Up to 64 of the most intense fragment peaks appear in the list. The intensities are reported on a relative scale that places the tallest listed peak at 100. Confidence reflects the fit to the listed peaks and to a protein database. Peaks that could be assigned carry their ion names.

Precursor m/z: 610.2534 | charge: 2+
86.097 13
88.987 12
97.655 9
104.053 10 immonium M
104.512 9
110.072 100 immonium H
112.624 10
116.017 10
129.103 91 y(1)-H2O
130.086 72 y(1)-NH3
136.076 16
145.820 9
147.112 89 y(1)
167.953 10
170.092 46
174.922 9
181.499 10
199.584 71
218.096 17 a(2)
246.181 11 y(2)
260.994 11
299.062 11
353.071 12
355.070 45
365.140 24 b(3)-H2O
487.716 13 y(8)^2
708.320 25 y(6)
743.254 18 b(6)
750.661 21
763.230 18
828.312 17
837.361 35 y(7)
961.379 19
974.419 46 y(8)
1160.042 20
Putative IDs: {"NMHEC(cam)AC(cam)AVK": "secure, 99%"}
Modified residues: carbamidomethylation on C5 and carbamidomethylation on C7
Theoretical neutral mass: 1218.4944 Da
Mass error: -1.8 ppm
Intensity explained: 57%
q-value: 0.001
Protein: Large ribosomal subunit protein uL22 (G4VMA5)
Residues: 30-39
Taxon: Schistosoma mansoni
Precursor neutral mass: 1218.492 Da

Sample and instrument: Origin (species): Schistosoma mansoni. The sample: material: esophageal fragment; time: adult, 45 days after mouse infection. The digestion used trypsin.